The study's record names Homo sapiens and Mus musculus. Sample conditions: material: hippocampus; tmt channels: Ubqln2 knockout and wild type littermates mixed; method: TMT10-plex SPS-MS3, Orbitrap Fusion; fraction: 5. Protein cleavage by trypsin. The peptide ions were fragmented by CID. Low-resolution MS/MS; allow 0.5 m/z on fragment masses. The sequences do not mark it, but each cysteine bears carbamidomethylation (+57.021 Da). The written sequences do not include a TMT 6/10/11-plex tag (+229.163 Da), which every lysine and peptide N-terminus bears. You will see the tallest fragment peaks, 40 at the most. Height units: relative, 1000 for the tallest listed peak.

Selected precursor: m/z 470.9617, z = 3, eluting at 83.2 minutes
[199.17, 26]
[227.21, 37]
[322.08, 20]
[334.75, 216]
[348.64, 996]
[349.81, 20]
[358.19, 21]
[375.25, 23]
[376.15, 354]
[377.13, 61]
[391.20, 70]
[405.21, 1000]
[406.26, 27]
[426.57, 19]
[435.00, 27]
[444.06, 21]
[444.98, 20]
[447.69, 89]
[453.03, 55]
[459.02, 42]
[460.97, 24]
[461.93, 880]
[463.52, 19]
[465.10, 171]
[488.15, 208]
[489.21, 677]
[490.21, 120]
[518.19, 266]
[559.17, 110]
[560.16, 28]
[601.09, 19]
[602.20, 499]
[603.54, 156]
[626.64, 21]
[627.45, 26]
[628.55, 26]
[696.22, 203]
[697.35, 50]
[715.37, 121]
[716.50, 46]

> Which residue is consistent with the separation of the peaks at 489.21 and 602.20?
Subtraction gives 112.99, which matches the residue mass of leucine or isoleucine (L/I) (113.08).

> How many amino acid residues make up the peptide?
It has 8 residues.

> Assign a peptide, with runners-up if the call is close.
EEAHLLLK
Confidence: 0.99

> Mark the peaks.
b5++ = 405.21; b4++ = 348.64; b6++ = 461.93; y2 = 489.21; y3 = 602.20; y1 = 376.15; b2 = 488.15; b4 = 696.22; parent-H2O+++ = 465.10; y4 = 715.37; y2 M+1 = 490.21; b3 = 559.17; y1 M+1 = 377.13; b4 M+1 = 697.35; y4 M+1 = 716.50; b3 M+1 = 560.16

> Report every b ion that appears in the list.
b2, b3, b4, b5 and b6.